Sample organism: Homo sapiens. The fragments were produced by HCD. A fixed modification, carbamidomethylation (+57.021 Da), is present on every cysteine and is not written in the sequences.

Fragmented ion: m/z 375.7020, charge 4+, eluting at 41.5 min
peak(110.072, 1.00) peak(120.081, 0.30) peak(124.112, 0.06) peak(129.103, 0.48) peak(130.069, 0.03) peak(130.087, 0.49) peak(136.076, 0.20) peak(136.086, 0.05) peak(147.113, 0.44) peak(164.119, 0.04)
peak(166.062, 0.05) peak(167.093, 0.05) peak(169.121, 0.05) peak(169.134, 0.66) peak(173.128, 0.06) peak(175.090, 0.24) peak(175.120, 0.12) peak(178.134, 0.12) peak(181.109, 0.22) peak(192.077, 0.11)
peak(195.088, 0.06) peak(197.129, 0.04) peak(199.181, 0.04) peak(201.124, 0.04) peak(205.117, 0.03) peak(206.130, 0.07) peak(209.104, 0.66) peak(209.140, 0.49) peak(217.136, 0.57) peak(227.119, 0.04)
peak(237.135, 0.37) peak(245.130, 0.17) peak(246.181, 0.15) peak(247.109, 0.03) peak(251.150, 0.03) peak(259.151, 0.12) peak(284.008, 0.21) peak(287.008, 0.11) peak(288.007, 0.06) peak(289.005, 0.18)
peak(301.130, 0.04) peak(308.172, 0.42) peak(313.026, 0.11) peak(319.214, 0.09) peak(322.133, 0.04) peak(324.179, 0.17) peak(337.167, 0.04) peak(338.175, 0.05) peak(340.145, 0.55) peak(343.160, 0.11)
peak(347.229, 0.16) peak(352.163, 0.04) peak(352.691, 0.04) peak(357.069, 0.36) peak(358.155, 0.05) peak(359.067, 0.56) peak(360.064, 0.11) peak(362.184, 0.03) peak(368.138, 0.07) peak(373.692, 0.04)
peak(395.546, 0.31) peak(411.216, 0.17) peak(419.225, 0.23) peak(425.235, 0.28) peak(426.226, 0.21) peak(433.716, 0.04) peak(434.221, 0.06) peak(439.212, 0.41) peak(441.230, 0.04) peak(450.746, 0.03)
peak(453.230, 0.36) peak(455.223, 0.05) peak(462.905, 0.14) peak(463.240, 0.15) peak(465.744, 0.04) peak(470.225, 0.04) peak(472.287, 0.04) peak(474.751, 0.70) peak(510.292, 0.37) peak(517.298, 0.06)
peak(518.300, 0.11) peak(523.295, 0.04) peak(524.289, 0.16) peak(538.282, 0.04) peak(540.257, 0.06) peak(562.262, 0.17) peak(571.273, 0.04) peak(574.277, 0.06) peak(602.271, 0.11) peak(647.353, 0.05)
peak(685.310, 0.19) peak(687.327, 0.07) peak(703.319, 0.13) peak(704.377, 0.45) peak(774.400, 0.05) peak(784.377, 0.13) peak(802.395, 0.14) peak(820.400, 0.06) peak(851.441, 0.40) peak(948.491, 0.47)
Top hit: LMAHVPFGHYTVK
Reliability: 0.99
Not ruled out: none close
Modifications: none
Precursor error: +2.3 ppm
Matched intensity: 72%
Cleavages seen: 12 of 12
Neutral mass: 1498.779 Da
Peak labels: 110.072 (imm. H), 120.081 (imm. F), 129.103 (y1-H2O+), 130.087 (y1-NH3+), 136.076 (imm. Y), 147.113 (y1+), 167.093 (int(GH-CO)), 169.134 (int(VP-CO)), 173.128 (int(TV-CO)), 181.109 (int(AH-CO)), 195.088 (int(GH)), 197.129 (int(VP)), 201.124 (int(TV)), 209.104 (int(AH)), 209.140 (int(HV-CO)), 217.136 (a2+), 227.119 (b4++), 237.135 (int(HV)), 245.130 (b2+), 246.181 (y2+), 301.130 (int(HY)), 308.172 (int(AHV)), 324.179 (y5++), 340.145 (int(MAH)), 347.229 (y3+), 352.691 (y6++), 358.155 (int(GHY)), 395.546 (y10+++), 419.225 (y11+++), 425.235 (a4+), 426.226 (y7++), 439.212 (int(MAHV)), 453.230 (b4+), 462.905 (y12+++), 463.240 (y12+++ 13C), 465.744 (y8-H2O++), 474.751 (y8++), 510.292 (y4+), 524.289 (y9++), 602.271 (int(PFGHY)), 647.353 (y5+), 703.319 (int(PFGHYT)), 704.377 (y6+), 851.441 (y7+), 948.491 (y8+)